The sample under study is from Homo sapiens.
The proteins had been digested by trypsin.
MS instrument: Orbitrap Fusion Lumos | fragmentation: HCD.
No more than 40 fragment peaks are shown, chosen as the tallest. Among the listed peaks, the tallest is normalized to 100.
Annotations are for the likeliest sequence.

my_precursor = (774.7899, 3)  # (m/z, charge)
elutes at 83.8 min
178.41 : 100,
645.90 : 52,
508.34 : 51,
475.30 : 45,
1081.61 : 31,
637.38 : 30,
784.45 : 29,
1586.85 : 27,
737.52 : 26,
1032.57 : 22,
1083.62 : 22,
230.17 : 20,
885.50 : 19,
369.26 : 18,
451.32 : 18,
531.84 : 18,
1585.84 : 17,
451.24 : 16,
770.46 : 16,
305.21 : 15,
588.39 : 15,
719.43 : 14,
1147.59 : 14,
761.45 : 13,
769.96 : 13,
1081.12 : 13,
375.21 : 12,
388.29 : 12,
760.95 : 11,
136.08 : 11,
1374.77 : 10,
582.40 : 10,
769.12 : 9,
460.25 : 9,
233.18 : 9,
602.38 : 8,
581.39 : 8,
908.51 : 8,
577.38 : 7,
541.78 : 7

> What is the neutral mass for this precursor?
It comes to 2321.348 Da, via (m/z − 1.00728) × 3.

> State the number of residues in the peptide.
Its length is 12 residues.

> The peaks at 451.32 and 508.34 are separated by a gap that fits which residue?
With a residue mass of 57.02, glycine (G) matches the gap of 57.02.

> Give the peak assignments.
305.21 tag ion, 369.26 b1^2+, 451.32 y1, 475.30 b3^2+, 508.34 y2, 531.84 b4^2+, 588.39 b5^2+, 637.38 y3, 645.90 b6^2+, 719.43 b7^2+, 737.52 b1, 760.95 b8-18^2+, 761.45 b8-18^2+ M+1, 769.12 precursor-17^3+, 769.96 b8^2+, 770.46 b8^2+ M+1, 784.45 y4, 885.50 y5, 1032.57 y6, 1147.59 y7, 1585.84 y11, 1586.85 y11 M+1

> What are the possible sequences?
[+304.2071]-K[+304.2071]PDLLDFTFEGK[+304.2071]
Confidence: secure

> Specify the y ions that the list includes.
y1, y2, y3, y4, y5, y6, y7 and y11.

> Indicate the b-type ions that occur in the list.
b1, b3, b4, b5, b6, b7 and b8.

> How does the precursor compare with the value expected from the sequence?
Calculated m/z: 774.7890; error: +1.1 ppm.